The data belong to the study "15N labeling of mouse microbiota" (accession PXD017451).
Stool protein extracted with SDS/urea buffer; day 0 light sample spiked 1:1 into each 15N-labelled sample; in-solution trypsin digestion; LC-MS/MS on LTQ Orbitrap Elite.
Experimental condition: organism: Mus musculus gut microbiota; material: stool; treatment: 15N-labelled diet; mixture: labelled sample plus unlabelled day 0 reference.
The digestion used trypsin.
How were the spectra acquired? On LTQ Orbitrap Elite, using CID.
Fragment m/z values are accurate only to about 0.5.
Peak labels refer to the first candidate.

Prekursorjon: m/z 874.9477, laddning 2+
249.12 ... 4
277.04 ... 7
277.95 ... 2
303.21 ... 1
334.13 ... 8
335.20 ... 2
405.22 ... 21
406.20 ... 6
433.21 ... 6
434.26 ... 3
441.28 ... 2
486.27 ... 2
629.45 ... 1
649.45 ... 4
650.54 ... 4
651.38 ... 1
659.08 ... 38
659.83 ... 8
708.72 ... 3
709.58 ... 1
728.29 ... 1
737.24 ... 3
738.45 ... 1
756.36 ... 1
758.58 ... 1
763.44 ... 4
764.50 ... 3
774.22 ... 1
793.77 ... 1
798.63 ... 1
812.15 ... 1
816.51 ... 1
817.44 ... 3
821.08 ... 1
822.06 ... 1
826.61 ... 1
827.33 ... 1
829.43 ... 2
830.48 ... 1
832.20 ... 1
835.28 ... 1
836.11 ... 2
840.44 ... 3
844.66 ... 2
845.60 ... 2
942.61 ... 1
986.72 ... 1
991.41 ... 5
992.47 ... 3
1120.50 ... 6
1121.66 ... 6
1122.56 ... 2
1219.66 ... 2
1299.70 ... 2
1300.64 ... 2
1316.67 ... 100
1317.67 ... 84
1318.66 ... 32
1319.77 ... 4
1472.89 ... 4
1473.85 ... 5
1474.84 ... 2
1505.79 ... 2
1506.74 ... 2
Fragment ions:
y5: 649.45
y6 +N: 763.44
y8 +DL: 991.41
y9 +E: 1120.50
y10 +V: 1219.66
y11 +P: 1316.67
y11++: 659.08
y13 +GV: 1472.89
b2 +YI: 277.04
b3 +G: 334.13
b4 +V: 433.21
b13: 1505.79
y11-NH3: 1299.70
a2: 249.12
a4: 405.22
y8 isotope: 992.47
y11-NH3 isotope: 1300.64
y11 isotope: 1317.67
y13 isotope: 1473.85
b13 isotope: 1506.74
First choice: YIGVPVEDLNYNQPK [0.99]
PTMs: none
Molecular formula: C80H121N19O25
Explained intensity: 71%
Bond coverage: 9 of 14
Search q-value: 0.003